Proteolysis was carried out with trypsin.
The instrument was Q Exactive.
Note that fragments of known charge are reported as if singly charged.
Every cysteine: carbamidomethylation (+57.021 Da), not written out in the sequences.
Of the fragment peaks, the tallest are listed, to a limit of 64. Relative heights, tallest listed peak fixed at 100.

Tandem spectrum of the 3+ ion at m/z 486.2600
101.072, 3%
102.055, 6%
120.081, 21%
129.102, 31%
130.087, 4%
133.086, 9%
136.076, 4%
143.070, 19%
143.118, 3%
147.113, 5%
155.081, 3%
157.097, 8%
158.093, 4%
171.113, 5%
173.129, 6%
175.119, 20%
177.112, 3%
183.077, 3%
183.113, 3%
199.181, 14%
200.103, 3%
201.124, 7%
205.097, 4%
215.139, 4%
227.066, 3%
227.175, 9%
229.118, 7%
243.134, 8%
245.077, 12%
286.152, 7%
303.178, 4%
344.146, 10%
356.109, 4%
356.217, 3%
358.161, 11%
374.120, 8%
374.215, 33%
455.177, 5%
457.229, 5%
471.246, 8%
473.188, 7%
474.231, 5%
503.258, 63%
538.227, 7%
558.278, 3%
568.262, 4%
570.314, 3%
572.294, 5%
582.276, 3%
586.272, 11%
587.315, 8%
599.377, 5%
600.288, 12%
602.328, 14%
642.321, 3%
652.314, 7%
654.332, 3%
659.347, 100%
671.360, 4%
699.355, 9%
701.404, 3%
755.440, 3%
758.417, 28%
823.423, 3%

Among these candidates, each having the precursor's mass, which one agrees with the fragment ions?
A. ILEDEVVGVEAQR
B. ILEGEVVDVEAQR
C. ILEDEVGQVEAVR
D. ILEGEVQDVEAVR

The answer is A.

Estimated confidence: firm, 99%
Labelled peaks:
175.119 y1
303.178 y2
374.215 y3
503.258 y4
602.328 y5
659.347 y6
758.417 y7
227.175 b2
356.217 b3
471.246 b4
600.288 b5
699.355 b6
158.093 y1-NH3
286.152 y2-NH3
642.321 y6-NH3
582.276 b5-H2O
199.181 a2
572.294 a5
671.360 a6
129.102 int VG-CO
157.097 int VG
200.103 int AQ
201.124 int EV-CO
215.139 int LE-CO
227.066 int ED-H2O
229.118 int EV
243.134 int LE
245.077 int ED
344.146 int DEV
356.109 int EDE-H2O
358.161 int LED
374.120 int EDE
473.188 int EDEV
101.072 imm(Q)
102.055 imm(E)